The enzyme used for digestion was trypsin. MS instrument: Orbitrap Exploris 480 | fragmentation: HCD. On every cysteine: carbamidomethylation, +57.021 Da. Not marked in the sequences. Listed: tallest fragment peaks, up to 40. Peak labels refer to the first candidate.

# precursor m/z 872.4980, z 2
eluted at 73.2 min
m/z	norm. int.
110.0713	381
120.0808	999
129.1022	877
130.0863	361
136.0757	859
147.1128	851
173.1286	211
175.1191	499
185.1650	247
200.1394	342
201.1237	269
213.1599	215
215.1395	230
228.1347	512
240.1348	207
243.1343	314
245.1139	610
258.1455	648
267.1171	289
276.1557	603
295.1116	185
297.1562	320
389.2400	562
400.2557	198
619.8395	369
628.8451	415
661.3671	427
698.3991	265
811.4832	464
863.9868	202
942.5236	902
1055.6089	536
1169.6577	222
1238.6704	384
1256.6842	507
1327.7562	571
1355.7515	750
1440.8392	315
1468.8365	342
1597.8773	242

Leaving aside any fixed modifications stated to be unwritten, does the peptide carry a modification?
No, nothing to report.

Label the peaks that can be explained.
147.1128 is y1 +K, 276.1557 is y2 +E, 389.2400 is y3 +I, 698.3991 is b5, 811.4832 is b6 +L, 942.5236 is b7 +M, 1055.6089 is b8 +I, 1169.6577 is b9 +N, 1256.6842 is b10 +S, 628.8451 is b10++, 1355.7515 is b11 +V, 1468.8365 is b12 +I, 1597.8773 is b13 +E, 129.1022 is y1-H2O, 130.0863 is y1-NH3, 258.1455 is y2-H2O, 1238.6704 is b10-H2O, 619.8395 is b10-H2O++, 1327.7562 is a11, 1440.8392 is a12, 863.9868 is precursor-NH3++, 185.1650 is int. VI-CO, 200.1394 is int. IN-CO, 213.1599 is int. VI, 215.1395 is int. EL-CO, 228.1347 is int. IN, 243.1343 is int. EL

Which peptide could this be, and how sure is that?
RILWELMINSVIEK
Confidence: almost certain

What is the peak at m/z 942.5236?
The ion b7 accounts for m/z 942.5236: the first 7 residues (RILWELM), charge 1+.

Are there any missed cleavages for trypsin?
1 missed: after R1.

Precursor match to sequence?
Expected m/z 872.4949; deviation +3.5 ppm.